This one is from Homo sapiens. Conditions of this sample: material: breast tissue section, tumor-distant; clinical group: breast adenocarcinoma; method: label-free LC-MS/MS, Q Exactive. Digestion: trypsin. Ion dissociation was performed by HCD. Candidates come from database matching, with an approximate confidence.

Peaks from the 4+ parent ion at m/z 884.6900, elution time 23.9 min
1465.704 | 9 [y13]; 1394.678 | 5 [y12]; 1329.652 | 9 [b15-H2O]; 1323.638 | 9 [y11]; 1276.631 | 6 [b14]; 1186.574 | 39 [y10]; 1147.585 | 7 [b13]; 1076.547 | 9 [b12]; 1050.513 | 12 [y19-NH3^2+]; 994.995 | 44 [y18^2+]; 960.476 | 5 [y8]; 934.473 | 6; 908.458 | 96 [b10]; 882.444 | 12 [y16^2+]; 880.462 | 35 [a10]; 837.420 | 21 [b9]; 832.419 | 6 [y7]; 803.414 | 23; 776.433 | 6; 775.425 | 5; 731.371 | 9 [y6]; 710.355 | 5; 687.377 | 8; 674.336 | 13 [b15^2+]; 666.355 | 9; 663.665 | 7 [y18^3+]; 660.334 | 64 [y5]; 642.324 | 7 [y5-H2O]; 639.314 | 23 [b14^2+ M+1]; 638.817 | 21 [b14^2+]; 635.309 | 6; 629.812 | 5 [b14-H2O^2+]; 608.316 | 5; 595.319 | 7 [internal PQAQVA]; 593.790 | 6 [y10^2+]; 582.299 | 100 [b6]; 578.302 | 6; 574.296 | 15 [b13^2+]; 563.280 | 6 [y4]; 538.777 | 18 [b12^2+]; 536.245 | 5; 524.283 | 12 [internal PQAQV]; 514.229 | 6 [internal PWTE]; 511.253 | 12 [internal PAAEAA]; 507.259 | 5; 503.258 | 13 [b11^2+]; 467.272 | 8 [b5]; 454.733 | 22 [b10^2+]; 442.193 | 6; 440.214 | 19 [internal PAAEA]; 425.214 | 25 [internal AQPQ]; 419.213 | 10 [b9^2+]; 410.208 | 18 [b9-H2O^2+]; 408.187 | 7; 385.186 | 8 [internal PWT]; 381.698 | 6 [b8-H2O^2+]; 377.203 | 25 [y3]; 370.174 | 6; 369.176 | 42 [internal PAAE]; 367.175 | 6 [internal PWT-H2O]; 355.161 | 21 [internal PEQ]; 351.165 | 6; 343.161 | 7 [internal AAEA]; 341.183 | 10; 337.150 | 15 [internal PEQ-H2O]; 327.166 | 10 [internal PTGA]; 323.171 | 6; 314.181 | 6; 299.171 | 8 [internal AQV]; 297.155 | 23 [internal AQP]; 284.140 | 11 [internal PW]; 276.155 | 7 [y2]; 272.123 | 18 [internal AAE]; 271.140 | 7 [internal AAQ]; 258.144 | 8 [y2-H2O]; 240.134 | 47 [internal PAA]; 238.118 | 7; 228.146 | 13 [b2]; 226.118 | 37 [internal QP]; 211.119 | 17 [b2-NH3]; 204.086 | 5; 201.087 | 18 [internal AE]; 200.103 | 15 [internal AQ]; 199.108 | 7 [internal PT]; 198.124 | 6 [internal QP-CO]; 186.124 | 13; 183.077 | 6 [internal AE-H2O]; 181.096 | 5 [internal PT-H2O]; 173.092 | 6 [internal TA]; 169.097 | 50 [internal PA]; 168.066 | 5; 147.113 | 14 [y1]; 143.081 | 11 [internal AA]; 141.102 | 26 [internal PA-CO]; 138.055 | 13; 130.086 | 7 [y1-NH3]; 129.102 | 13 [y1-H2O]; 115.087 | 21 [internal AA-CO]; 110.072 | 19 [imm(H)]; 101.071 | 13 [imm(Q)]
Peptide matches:
#1 ARPAADPTGAPAAEAAQPQAQVAAHPEQTAPWTEK picked at isotope +1: highly likely, 90%
Elemental formula: C153H236N46O51
Explained intensity: 88%
Bond coverage: 24 of 34
From protein: Perilipin-4 (PLIN4, Q96Q06)
Neutral mass: 3534.731 Da (M+1 peak)
Order taken from the database: A1-R2, P3-A5, P7-G9, A16-Q17, P18-Q19, A20-V22, P26-E27